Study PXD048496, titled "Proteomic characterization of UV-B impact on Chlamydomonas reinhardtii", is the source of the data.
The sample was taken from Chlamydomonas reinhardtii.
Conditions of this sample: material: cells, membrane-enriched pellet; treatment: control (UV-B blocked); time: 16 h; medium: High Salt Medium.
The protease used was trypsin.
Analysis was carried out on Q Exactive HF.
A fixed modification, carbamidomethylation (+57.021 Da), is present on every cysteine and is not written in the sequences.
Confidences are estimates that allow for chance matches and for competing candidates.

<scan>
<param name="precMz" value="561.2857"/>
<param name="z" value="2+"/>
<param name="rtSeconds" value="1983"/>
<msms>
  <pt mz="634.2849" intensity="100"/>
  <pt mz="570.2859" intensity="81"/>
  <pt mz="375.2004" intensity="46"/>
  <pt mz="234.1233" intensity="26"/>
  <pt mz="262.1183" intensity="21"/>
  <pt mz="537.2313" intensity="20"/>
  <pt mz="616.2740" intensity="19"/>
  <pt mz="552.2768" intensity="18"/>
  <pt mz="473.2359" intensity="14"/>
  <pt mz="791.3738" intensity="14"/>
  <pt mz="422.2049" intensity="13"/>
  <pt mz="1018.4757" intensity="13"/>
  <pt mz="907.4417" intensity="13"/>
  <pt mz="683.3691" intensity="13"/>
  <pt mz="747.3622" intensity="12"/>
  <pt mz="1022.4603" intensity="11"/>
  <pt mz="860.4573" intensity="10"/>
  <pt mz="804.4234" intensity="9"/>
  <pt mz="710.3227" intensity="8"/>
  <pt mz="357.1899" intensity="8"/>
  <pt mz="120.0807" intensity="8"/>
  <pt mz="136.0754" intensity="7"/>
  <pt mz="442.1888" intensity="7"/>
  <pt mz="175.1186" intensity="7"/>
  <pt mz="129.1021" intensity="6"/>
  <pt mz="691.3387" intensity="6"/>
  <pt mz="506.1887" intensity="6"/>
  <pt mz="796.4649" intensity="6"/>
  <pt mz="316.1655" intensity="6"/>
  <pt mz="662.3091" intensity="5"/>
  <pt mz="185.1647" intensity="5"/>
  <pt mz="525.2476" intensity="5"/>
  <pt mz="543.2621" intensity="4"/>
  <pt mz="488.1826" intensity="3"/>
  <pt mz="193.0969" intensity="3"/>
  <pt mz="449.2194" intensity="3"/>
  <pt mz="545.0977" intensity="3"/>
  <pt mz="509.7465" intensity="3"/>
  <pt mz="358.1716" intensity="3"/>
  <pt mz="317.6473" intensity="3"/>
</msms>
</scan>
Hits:
- NFLLPN(deam)GM(ox)AK | 99%
Calculated monoisotopic mass: 1120.5587 Da
Mass error: -1.6 ppm
Intensity explained: 71%
Bonds covered: 5 of 9
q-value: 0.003
Observed mass: 1120.557 Da
Order not shown by the fragments: N1-F2, G7-K10
Explained peaks: 120.0807 imm(F), 129.1021 y1-H2O, 234.1233 a2, 262.1183 b2, 317.6473 y6^2+, 357.1899 b3-H2O, 358.1716 b3-NH3, 375.2004 b3, 422.2049 y4, 473.2359 y5-CH4SO, 488.1826 internal PN(deam)GM(ox)A, 537.2313 y5, 552.2768 precursor-H2O^2+, 570.2859 y6-CH4SO, 634.2849 y6, 683.3691 y7-CH4SO, 747.3622 y7, 860.4573 y8